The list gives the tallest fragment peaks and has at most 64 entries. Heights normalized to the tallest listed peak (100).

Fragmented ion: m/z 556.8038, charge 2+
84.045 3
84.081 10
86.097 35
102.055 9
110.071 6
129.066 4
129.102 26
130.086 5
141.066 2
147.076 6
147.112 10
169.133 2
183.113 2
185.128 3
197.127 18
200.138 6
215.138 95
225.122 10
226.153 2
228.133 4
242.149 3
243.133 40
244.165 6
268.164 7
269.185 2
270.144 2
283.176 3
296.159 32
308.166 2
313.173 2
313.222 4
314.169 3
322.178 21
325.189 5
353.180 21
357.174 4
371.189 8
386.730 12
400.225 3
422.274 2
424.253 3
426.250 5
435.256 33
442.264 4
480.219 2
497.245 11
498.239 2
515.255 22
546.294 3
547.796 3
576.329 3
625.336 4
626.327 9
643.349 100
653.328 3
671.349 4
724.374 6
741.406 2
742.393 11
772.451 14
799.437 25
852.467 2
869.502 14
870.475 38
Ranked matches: {"ELAGVPARGDK": "99%"}
Mods: none | Elemental formula: C47H81N15O16 | Precursor error: -5.0 ppm | Intensity explained: 74% | Bond coverage: 6 of 10 | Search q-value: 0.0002 | Residues the ladder does not order: E1-L2, A7-D10
Peak labels: 643.349 y6, 215.138 a2, 243.133 b2, 870.475 y9, 86.097 L/I immonium, 296.159 b3-H2O, 129.102 y1-H2O, 799.437 y8, 322.178 y6^2+, 353.180 b4-H2O, 197.127 VP internal, 497.245 PARGD internal, 147.112 y1, 225.122 b2-H2O, 84.081 K-NH3 immonium, 102.055 a1, 626.327 y6-NH3, 371.189 b4, 268.164 VPA internal, 130.086 y1-NH3, 129.066 AG internal, 228.133 AGV internal, 625.336 y6-H2O, 314.169 b3, 242.149 LAG internal, 546.294 y5, 400.225 y8^2+, 547.796 prec-H2O^2+, 84.045 E-H2O immonium, 185.128 LA internal, 313.173 y6-H2O^2+, 852.467 y9-H2O, 169.133 VP-CO internal

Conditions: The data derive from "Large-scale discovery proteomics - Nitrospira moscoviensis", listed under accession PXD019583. The analysed material came from Nitrospira moscoviensis. Recorded for this sample: run type: fraction series; strain: M-1; genome: NZ_CP011801.1; material: cells; medium: NOB mineral salts medium with nitrite; setting: membrane bioreactor, steady state; extract: soluble protein fraction, high pH reversed-phase fractionated; fraction: high pH fraction 2. Proteins were subjected to digestion with trypsin. The peptides were measured on Q Exactive.